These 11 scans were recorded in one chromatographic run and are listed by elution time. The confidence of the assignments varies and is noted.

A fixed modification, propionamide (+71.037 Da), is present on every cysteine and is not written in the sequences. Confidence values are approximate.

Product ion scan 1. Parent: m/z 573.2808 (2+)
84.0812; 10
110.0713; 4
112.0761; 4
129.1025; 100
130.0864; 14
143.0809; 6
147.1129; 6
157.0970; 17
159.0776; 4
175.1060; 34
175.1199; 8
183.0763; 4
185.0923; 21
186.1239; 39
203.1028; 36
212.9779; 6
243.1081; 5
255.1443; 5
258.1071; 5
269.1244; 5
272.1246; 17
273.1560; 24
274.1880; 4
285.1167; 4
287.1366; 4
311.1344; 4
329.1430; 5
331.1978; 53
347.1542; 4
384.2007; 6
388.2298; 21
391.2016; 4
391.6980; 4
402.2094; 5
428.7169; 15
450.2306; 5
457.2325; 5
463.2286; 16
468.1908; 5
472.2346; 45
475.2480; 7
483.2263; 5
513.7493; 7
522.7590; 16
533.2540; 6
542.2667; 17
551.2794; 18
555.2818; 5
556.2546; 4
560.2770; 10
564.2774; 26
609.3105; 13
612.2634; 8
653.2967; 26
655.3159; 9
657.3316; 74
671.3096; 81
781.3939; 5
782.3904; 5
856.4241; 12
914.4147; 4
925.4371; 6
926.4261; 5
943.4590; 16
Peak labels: no ion series assigned
Best match: no reliable match

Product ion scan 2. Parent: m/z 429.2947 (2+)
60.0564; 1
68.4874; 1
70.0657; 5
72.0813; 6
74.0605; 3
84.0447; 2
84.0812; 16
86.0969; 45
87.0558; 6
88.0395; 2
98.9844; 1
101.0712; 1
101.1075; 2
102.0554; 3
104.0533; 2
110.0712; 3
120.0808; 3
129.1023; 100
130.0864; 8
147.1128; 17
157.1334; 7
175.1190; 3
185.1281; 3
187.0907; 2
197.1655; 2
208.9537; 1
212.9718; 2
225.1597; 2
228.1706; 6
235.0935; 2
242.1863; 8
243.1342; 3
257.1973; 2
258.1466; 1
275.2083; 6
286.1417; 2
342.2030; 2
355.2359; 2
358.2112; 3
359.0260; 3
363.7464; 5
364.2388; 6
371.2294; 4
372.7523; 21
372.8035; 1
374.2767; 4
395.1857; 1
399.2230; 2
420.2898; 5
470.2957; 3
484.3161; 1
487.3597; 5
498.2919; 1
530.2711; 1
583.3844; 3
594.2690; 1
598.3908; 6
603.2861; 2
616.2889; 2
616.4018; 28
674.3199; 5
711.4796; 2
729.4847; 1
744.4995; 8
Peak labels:
147.1128,y1
275.2083,y2
374.2767,y3
487.3597,y4
616.4018,y5
744.4995,y6
372.7523,y6++
242.1863,b2
371.2294,b3
484.3161,b4
583.3844,b5
711.4796,b6
129.1023,y1-H2O
130.0864,y1-NH3
257.1973,y2-H2O
598.3908,y5-H2O
363.7464,y6-H2O++
364.2388,y6-NH3++
225.1597,b2-NH3
420.2898,p-H2O++
228.1706,internal VK
243.1342,internal EI
258.1466,internal KE
342.2030,internal EIV
470.2957,internal KEIV
72.0813,imm V
84.0447,imm E-H2O
84.0812,imm K-NH3
86.0969,imm L/I
101.1075,imm K
102.0554,imm E
Best match: IKEIVKK, 0.90
Elemental formula: C40H76N10O10
Monoisotopic mass: 856.5746 Da
Error: +0.3 ppm
Residues the ladder does not order: none

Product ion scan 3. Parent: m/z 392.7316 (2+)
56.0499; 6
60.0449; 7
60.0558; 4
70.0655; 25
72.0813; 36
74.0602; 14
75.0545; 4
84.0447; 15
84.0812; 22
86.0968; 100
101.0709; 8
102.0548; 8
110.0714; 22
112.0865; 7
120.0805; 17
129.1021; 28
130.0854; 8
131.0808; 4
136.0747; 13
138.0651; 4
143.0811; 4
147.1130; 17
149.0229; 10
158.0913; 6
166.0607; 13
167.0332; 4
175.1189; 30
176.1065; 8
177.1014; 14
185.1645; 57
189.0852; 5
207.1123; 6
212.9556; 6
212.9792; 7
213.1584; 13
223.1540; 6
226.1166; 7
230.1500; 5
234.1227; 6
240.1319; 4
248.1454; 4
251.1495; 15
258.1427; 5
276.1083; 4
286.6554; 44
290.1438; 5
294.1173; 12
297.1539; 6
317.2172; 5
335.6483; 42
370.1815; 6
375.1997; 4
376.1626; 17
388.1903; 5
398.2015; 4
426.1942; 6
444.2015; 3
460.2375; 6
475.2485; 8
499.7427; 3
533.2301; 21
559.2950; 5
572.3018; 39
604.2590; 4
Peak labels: no ion series assigned
Best match: no confident match

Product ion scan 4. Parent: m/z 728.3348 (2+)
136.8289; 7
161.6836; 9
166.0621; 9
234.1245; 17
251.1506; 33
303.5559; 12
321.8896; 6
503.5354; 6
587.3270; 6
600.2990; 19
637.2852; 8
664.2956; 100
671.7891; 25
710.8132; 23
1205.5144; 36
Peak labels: no ion series assigned
Best match: no peptide assigned

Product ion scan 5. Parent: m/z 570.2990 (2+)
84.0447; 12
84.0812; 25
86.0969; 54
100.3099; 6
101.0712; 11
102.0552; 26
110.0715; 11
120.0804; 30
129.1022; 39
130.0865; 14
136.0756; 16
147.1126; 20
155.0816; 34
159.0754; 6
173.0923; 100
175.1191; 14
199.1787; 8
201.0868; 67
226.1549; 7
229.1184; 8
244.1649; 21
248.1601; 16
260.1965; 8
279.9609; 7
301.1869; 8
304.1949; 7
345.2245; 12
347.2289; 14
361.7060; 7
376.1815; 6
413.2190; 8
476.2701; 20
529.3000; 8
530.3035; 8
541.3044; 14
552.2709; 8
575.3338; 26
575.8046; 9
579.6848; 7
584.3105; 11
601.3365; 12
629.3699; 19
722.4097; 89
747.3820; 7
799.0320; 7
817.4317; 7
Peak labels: no ion series assigned
Best match: no peptide assigned

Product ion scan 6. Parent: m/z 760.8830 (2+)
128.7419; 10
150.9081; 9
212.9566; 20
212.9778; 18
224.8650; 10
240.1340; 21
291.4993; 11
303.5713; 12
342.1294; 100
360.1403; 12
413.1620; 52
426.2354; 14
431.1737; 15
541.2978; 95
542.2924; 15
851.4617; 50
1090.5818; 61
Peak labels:
541.2978,y5
851.4617,y9
426.2354,y9++
1090.5818,y12
360.1403,b3
431.1737,b4
342.1294,b3-H2O
413.1620,b4-H2O
240.1340,internal APA
Best match: [Acetyl]-SETAPAAPAAAPPAEK, 0.90
Elemental formula: C66H105N17O24
Monoisotopic mass: 1519.7518 Da
Error: -0.3 ppm
Source protein: Histone H1.2 (H1-2, P02253)
Residues the ladder does not order: S1-T3, P5-A7, P8-A11, P12-K16

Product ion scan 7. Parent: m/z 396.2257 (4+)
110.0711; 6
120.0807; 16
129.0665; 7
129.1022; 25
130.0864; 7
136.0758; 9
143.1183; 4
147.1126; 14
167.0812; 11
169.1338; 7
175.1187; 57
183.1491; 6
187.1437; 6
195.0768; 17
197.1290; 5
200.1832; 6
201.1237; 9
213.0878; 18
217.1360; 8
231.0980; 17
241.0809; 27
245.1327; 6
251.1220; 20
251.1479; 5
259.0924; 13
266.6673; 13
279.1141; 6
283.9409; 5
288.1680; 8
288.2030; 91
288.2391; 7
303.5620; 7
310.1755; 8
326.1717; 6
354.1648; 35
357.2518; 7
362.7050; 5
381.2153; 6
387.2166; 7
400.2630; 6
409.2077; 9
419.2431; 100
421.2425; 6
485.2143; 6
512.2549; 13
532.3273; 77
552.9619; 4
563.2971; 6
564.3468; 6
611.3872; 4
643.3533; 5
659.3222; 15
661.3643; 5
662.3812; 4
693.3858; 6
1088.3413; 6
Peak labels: no ion series assigned
Best match: no peptide assigned

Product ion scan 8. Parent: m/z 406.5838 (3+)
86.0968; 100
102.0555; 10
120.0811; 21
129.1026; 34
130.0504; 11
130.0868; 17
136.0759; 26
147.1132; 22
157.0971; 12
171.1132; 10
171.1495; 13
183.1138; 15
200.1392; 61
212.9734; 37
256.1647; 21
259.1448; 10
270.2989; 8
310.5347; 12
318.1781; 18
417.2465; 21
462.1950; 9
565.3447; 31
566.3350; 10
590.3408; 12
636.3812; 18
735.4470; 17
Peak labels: no ion series assigned
Best match: not identified

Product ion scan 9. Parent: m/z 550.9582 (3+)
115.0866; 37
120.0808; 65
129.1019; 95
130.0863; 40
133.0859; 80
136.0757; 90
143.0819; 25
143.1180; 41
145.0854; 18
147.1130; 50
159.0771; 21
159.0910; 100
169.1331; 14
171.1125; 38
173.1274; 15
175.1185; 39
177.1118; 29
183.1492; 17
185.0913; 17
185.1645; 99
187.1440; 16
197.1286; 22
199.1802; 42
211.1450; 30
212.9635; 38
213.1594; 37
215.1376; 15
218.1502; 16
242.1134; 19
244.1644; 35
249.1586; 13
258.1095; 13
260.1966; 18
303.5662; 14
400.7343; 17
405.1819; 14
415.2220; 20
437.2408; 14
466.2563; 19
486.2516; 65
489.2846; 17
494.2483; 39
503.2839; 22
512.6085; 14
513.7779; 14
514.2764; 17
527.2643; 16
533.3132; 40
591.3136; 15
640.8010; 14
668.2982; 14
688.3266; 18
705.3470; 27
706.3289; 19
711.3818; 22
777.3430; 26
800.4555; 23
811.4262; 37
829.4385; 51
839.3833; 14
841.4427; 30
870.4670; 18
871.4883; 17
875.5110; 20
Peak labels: no ion series assigned
Best match: no reliable match

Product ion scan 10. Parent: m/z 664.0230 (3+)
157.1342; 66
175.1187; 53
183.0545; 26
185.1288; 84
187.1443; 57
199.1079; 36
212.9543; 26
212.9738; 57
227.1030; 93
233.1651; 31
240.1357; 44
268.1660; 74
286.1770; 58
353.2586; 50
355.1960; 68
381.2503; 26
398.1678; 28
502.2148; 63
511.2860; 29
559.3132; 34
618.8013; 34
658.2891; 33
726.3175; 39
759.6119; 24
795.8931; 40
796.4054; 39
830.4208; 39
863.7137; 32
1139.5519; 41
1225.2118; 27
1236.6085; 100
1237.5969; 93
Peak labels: no ion series assigned
Best match: unknown

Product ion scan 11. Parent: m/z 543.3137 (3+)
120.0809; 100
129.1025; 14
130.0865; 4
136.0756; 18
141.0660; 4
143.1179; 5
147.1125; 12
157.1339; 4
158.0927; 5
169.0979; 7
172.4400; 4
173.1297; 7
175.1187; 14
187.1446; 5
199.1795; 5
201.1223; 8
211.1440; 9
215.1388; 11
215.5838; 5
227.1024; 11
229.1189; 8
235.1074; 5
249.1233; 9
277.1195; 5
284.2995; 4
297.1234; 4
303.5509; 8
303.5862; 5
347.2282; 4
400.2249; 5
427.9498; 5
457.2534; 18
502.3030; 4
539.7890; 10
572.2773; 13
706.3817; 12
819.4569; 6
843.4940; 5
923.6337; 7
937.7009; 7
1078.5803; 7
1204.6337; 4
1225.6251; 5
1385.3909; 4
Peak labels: no ion series assigned
Best match: not identified

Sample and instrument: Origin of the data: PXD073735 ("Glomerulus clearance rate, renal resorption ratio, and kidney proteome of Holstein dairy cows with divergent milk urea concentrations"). Sample organism: Bos taurus. Sample details: strain: German Holstein; material: kidney cortex and medulla; medium: total mixed ration, 15% crude protein. Enzyme: trypsin. MS instrument: Q Exactive HF.